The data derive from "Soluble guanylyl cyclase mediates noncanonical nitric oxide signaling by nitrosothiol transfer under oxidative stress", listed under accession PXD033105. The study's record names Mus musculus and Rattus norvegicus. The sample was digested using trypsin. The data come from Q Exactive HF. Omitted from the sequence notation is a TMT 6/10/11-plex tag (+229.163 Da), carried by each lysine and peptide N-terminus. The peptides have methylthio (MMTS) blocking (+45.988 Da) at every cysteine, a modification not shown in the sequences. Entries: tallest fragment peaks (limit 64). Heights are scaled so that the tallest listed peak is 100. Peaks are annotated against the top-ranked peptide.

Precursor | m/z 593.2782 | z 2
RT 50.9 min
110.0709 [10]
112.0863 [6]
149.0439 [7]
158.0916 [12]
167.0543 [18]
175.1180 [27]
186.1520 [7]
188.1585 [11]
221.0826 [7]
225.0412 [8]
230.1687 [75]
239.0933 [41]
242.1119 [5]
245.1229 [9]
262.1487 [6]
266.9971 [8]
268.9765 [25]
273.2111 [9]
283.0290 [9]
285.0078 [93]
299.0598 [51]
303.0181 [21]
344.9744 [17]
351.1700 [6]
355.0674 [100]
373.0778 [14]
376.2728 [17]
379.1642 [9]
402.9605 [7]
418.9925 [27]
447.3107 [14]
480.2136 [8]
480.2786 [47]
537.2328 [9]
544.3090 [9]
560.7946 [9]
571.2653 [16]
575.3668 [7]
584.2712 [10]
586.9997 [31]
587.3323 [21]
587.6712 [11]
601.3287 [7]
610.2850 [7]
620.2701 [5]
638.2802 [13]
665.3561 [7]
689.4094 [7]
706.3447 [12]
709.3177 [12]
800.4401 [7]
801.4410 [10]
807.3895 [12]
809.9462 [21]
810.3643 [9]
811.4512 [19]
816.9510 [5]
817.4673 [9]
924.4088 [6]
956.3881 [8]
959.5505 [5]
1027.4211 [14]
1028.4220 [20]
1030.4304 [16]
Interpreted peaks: 175.1180 is y1+ +R | 262.1487 is y2+ +S | 706.3447 is y7+ | 807.3895 is y8+ +T | 379.1642 is b1+ +C | 480.2136 is b2+ +T | 537.2328 is b3+ +G | 638.2802 is b4+ +T | 709.3177 is b5+ +A | 810.3643 is b6+ +T | 924.4088 is b7+ +N | 158.0916 is y1-NH3+ | 245.1229 is y2-NH3+ | 620.2701 is b4-H2O+ | 351.1700 is a1+ | 610.2850 is a4+ | 584.2712 is p-H2O++ | 112.0863 is Imm-R-NH3 | 230.1687 is whole tag
Candidate: CTGTATNSR (prob. 0.99)
Mods: only the fixed ones | Molecular formula: C42[13C]4H81N14[15N]O17S2 | Monoisotopic mass: 1184.5481 Da | Matched intensity: 23% | Bond coverage: 8 of 8 | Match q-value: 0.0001 | Precursor neutral mass: 1184.542 Da | Stretches of unproven order: none